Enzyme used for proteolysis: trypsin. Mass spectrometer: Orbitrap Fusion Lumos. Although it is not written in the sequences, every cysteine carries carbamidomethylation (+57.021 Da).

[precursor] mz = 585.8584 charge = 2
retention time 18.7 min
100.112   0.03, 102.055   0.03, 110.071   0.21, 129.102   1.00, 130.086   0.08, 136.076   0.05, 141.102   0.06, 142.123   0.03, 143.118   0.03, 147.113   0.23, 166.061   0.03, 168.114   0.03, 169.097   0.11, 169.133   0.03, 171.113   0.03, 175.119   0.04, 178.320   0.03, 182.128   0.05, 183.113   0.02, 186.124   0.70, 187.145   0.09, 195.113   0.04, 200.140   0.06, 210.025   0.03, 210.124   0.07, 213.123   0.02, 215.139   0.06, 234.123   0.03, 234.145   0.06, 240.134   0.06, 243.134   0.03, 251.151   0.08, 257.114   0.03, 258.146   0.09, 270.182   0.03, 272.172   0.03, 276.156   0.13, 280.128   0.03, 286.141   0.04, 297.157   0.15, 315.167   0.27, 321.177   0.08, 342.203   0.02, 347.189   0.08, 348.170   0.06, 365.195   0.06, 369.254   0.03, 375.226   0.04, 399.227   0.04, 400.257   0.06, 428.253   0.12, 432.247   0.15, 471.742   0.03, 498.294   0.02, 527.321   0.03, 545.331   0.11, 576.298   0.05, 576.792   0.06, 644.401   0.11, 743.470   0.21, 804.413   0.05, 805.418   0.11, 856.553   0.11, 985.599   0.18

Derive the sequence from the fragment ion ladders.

A precursor at m/z 585.8584 with charge 2+ means a neutral mass of 1169.702 Da.

y series | from C-terminus | start H2O + H+ (19.018):
y1 147.113: +128.095 = K
y2 276.156: +129.043 = E
y3 375.226: +99.070 = V
y4 432.247: +57.021 = G
y5 545.331: +113.084 = L/I
y6 644.401: +99.070 = V
y7 743.470: +99.069 = V
y8 856.553: +113.083 = L/I
y9 985.599: +129.046 = E
How far from the last y ion to MH+? 185.11 = a mass that would fit G + K

Start at 1.007 (a proton) and follow the b series from the N-terminus:
b2 186.124: +185.117 = a mass that would fit G + K
b3 315.167: +129.043 = E
b4 428.253: +113.086 = L/I
b5 527.321: +99.068 = V

Combined: [185.117]ELVVLGVEK. These steps give only the mass of each gap. I and L are not distinguished.

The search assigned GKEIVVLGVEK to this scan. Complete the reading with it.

185.117 Da is GK, whose residues add up to 185.116.
Calculated mass 1169.702 Da; observed 1169.702 Da.

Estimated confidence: confident
Fragment assignments:
102.055 → Imm-E
129.102 → y1-H2O
130.086 → y1-NH3
143.118 → int. LG-CO
147.113 → y1
168.114 → b2-H2O
169.097 → b2-NH3
171.113 → int. LG
186.124 → b2
215.139 → int. EI-CO
243.134 → int. EI
258.146 → y2-H2O
270.182 → int. VLG
276.156 → y2
286.141 → int. GVE
297.157 → b3-H2O
315.167 → b3
342.203 → int. EIV
369.254 → int. VVLG
375.226 → y3
399.227 → int. LGVE
400.257 → a4
428.253 → b4
432.247 → y4
527.321 → b5
545.331 → y5
644.401 → y6
743.470 → y7
856.553 → y8
985.599 → y9